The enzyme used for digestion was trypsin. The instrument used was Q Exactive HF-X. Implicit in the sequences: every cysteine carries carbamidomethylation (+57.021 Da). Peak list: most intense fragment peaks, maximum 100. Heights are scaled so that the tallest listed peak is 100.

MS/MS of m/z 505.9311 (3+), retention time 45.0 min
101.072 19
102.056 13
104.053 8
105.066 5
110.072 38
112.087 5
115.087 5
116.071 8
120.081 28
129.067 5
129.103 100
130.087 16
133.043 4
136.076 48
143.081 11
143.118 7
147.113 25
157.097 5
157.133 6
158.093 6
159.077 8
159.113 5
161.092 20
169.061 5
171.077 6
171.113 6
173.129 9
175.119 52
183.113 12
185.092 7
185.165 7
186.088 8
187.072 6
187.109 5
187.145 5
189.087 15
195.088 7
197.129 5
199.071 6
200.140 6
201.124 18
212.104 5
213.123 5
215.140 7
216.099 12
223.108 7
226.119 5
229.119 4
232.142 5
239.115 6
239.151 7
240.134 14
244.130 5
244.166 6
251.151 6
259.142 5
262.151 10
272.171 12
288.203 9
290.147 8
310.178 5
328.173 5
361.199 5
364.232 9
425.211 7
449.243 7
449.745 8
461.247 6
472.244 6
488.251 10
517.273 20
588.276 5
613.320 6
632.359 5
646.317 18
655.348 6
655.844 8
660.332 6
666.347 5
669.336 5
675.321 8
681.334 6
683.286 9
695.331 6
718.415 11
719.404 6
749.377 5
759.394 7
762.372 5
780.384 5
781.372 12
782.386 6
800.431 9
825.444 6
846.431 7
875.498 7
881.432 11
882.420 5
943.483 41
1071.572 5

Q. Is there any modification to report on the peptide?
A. Negative.

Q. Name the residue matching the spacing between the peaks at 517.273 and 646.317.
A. Gap: 129.044 | Match: glutamate (E) | Residue mass: 129.043

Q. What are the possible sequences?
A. TSQQKPSLENIDR
Estimated probability: 99%

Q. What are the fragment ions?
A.
101.072 → Q immonium
102.056 → E immonium
112.087 → R-NH3 immonium
158.093 → y1-NH3+
161.092 → a2+
171.077 → b2-H2O+
175.119 → y1+
189.087 → b2+
259.142 → y4++
290.147 → y2+
472.244 → y8++
517.273 → y4+
646.317 → y5+
655.348 → y11-H2O++
655.844 → y11-NH3++
759.394 → y6+
846.431 → y7+
943.483 → y8+
1071.572 → y9+